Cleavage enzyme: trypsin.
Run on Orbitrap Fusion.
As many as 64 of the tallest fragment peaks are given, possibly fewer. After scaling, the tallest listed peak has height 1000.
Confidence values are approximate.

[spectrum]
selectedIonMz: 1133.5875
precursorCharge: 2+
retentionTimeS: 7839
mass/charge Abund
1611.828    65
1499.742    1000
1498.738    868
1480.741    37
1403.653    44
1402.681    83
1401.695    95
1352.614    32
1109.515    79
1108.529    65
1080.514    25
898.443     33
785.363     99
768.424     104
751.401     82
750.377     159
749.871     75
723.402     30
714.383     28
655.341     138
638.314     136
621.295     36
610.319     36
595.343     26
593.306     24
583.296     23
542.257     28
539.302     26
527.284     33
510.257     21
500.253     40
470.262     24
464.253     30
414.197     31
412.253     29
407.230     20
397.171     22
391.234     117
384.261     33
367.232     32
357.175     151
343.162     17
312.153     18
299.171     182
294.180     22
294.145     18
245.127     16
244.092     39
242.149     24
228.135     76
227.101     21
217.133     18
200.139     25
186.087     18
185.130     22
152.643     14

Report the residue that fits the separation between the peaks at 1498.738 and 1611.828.
Between the peaks lies a gap of 113.090, matching leucine or isoleucine (L/I), for which the residue mass is 113.084.

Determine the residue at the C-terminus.
Lysine (K)

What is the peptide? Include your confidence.
* LANLDQLPPTGFTISC[Carbamidomethyl]FPFK: fairly confident

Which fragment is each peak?
- b2, 185.130
- internal-AN, 186.087
- internal-NL-CO, 200.139
- internal-FP-CO, 217.133
- internal-NL, 228.135
- internal-QL, 242.149
- internal-DQ, 244.092
- internal-FP, 245.127
- y2, 294.180
- b3, 299.171
- internal-NLD, 343.162
- internal-LDQ, 357.175
- a4, 384.261
- y3, 391.234
- b4, 412.253
- internal-ANLD, 414.197
- internal-LDQL, 470.262
- internal-PPTGF, 500.253
- b5-NH3, 510.257
- b5, 527.284
- b6-NH3, 638.314
- b6, 655.341
- y13 2+, 749.871
- b7-NH3, 751.401
- b7, 768.424
- y6, 785.363
- y7, 898.443
- y12, 1401.695
- y13-H2O, 1480.741
- y13, 1498.738
- y13 13C, 1499.742
- y14, 1611.828